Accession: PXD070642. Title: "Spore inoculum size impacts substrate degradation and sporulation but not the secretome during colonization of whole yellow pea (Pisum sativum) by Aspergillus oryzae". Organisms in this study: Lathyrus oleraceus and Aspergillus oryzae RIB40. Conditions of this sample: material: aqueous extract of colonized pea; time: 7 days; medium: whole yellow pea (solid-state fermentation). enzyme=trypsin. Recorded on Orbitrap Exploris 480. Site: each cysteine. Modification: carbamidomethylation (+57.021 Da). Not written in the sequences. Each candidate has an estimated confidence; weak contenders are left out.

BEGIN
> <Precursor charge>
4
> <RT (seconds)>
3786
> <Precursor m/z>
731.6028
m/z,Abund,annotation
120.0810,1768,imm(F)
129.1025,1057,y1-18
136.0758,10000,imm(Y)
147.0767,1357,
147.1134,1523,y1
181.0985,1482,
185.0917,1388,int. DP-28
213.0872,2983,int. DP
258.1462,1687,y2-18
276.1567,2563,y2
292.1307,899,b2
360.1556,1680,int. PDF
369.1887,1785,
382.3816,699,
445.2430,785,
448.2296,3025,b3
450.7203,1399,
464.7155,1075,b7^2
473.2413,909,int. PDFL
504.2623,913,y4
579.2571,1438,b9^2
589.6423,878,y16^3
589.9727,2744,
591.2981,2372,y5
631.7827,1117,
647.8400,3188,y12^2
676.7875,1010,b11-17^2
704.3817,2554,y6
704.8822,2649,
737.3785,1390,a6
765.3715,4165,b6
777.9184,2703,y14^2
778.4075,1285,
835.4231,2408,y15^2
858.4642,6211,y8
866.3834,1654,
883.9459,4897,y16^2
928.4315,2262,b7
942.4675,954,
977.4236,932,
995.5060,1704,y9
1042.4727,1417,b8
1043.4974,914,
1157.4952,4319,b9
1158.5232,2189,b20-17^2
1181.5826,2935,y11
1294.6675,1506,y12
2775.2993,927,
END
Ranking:
1. YQRPGYYNDPDFLIADHPGLSLDEK (0.99)
Formula: C133H191N33O42
Monoisotopic mass: 2922.3824 Da
Precursor mass error: -0.1 ppm
Backbone bonds with an ion: 17 of 24
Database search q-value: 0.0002
Protein's organism: Aspergillus oryzae
Observed mass: 2922.382 Da